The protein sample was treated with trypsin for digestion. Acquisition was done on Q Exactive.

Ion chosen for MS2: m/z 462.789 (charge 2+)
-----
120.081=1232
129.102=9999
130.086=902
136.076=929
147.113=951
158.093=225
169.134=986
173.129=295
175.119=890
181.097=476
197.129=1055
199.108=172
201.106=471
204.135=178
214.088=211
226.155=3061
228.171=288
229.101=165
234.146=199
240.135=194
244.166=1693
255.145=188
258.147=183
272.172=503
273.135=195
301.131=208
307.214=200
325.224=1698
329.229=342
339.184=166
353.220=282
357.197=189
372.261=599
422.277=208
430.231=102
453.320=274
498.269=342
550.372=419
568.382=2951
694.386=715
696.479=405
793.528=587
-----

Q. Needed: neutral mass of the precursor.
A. It is 923.563 Da, since (m/z − 1.00728) × 2 gives that value.

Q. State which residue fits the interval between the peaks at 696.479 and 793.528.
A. The difference is 97.049, which corresponds to proline (P), residue mass 97.053.

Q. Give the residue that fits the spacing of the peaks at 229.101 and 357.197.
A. Between the peaks lies a gap of 128.096, matching lysine (K), for which the residue mass is 128.095.

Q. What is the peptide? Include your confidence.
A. MPKPVKPK [99%]

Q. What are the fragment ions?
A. {"129.102": "y1-H2O", "226.155": "y2-H2O", "568.382": "y5", "325.224": "internal KPV", "244.166": "y2", "147.113": "y1", "130.086": "y1-NH3", "372.261": "y3", "793.528": "y7", "201.106": "a2", "550.372": "internal PKPVK", "696.479": "y6", "453.320": "y4-H2O", "422.277": "internal PKPV", "357.197": "b3", "339.184": "b3-H2O", "229.101": "b2"}

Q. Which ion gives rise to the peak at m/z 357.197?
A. The m/z 357.197 peak is b3, meaning the first 3 residues (MPK), charge 1+.

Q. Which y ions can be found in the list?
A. y1, y2, y3, y5, y6 and y7.

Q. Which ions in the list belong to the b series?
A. b2 and b3.